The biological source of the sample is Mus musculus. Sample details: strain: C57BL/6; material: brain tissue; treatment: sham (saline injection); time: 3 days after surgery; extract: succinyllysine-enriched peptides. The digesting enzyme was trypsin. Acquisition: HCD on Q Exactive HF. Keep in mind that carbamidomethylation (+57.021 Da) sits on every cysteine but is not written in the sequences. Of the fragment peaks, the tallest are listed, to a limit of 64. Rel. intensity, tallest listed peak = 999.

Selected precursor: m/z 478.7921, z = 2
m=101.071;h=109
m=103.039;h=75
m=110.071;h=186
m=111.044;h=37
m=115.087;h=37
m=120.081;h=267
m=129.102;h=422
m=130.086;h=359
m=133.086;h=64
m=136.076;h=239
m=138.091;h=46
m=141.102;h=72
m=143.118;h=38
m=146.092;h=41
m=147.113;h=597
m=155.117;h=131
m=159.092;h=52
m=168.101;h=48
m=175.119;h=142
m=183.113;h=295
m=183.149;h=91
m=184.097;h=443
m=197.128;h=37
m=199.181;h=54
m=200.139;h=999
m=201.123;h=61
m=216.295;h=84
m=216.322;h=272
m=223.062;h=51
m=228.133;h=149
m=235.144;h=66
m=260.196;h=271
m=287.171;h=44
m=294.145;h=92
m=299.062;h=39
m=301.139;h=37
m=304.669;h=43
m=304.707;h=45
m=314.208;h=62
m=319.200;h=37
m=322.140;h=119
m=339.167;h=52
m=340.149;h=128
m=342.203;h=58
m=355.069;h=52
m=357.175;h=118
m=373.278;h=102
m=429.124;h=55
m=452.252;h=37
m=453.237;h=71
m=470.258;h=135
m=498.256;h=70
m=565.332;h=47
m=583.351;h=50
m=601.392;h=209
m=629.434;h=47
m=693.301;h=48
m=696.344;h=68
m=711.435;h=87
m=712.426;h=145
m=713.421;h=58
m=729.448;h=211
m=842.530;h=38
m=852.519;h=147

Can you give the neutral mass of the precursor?
955.570 Da = 2 × (m/z − 1.00728).

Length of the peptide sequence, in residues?
Residue count: 7.

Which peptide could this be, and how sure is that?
{"NLQK[+100.0160]IIK": 0.99}

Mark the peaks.
- y_1 +K, 147.11
- y_2 +I, 260.20
- y_3 +I, 373.28
- y_4 +K[+100.0160], 601.39
- y_5 +Q, 729.45
- y_6 +L, 842.53
- b_2 +NL, 228.13
- y_1-H2O, 129.10
- y_1-NH3, 130.09
- y_5-NH3, 712.43
- b_3-NH3, 339.17
- a_2, 200.14
- internal LQK[+100.0160], 470.26
- immonium Q, 101.07

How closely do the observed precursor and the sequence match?
The m/z should be 478.7924 in theory, so the error is -0.6 ppm.

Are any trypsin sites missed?
The peptide contains none.

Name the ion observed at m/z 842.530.
At m/z 842.530 the ion is y_6, which denotes the last 6 residues (LQKIIK), charge 1+.